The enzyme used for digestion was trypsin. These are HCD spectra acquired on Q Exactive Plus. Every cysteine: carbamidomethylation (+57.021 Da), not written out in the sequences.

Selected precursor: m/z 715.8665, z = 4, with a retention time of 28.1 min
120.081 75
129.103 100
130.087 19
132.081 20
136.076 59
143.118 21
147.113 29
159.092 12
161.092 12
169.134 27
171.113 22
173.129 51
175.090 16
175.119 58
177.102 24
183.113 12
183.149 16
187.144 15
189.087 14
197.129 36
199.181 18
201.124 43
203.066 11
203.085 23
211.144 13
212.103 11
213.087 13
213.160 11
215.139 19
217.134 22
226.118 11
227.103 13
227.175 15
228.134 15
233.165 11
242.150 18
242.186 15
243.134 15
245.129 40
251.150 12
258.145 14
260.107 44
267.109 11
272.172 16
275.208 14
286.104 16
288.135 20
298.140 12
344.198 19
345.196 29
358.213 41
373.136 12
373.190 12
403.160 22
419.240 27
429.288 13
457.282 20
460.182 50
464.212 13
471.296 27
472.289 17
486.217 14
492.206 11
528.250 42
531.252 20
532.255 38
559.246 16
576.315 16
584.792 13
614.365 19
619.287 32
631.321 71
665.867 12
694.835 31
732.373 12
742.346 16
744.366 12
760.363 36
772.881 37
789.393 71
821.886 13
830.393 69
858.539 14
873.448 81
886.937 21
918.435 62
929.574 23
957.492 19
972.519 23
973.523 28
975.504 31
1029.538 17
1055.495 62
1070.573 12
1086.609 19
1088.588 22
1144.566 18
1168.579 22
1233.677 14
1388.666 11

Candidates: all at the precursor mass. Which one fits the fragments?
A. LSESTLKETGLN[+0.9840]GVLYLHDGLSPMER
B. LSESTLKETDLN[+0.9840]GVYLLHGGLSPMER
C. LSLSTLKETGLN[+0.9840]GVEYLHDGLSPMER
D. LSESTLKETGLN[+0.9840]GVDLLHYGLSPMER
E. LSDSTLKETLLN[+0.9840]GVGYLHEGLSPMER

E, which is LSDSTLKETLLN[+0.9840]GVGYLHEGLSPMER.

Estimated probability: 0.99
Fragment annotation:
- imm(Y), 136.08
- a2+, 173.13
- y1+, 175.12
- b2-H2O+, 183.11
- b2+, 201.12
- internal GLS, 258.15
- b3-H2O+, 298.14
- b5-H2O+, 486.22
- y9++, 528.25
- y4+, 532.26
- y10++, 584.79
- y5+, 619.29
- y12++, 694.84
- y6+, 732.37
- y13++, 744.37
- y14++, 772.88
- y7+, 789.39
- y15-NH3++, 821.89
- y15++, 830.39
- y16++, 886.94
- y8+, 918.44
- b9-H2O+, 957.49
- b9+, 975.50
- y9+, 1055.50
- b10-H2O+, 1070.57
- b10+, 1088.59
- y10+, 1168.58
- y12+, 1388.67